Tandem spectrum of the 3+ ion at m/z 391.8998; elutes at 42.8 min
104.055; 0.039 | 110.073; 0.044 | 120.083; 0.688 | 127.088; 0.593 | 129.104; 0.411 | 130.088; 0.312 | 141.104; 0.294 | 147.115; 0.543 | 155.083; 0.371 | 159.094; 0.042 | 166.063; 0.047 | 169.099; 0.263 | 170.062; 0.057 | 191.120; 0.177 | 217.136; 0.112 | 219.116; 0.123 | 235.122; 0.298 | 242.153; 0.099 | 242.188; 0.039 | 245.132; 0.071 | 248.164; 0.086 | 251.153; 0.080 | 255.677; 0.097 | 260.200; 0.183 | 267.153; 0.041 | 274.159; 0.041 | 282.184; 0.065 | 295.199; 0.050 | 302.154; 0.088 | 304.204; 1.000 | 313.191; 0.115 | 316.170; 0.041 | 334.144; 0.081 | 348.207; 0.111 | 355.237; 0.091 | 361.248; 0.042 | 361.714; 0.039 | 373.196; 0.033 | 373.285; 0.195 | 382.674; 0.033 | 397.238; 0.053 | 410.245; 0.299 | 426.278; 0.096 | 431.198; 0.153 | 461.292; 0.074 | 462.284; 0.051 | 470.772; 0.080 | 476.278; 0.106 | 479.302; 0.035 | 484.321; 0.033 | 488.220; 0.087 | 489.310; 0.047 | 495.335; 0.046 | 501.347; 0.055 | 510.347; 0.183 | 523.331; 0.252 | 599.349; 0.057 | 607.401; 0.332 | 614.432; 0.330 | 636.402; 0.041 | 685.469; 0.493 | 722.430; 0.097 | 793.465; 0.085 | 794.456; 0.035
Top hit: IKLEDVDLTK (0.90)
Calculated mass: 1172.6653 Da; Intensity explained: 16%
Ions assigned: {"147.115": "y1", "248.164": "y2", "361.248": "y3", "476.278": "y4", "242.188": "b2", "484.321": "b4", "599.349": "b5", "129.104": "y1-18", "130.088": "y1-17"}

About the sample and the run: The sample: material: bacterial cells; medium: meat simulation medium; time: exponential growth phase. Digestion protease: trypsin. Instrument used: Q Exactive HF-X. Fragmentation used: HCD.